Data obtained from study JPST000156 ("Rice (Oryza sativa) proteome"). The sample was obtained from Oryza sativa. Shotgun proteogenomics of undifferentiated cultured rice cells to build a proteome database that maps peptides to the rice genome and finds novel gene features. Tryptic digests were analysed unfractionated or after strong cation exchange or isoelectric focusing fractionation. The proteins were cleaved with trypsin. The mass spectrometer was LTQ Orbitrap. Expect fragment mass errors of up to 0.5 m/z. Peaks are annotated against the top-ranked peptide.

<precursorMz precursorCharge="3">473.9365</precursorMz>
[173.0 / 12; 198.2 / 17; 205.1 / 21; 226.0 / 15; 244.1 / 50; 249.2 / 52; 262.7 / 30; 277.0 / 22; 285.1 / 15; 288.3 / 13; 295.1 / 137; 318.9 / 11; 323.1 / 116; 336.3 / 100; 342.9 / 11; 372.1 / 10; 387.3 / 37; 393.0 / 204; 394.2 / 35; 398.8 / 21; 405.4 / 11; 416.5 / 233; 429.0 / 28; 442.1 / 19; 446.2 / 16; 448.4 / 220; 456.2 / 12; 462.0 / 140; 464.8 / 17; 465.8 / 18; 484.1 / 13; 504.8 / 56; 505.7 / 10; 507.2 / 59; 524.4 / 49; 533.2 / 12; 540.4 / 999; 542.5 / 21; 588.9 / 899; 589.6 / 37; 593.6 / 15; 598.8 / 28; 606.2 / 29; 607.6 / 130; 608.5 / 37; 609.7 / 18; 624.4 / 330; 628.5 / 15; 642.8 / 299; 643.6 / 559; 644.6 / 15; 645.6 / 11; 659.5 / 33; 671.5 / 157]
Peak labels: 659.5: y6; 398.8: y7(2+); 448.4: y8(2+); 504.8: y9(2+); 540.4: y10(2+); 588.9: y11(2+); 393.0: y11(3+); 244.1: b3; 323.1: b4-H2O; 624.4: b7 or y12(2+)
Match: GDAPAIVHLQSAIK (0.99)
Molecular formula: C63H106N18O19; Monoisotopic mass: 1418.7882 Da; Backbone bonds with an ion: 6 of 13; Protein: Superoxide dismutase [Mn], mitochondrial (SODA, Q43008); Location: 81-94; Species: Oryza sativa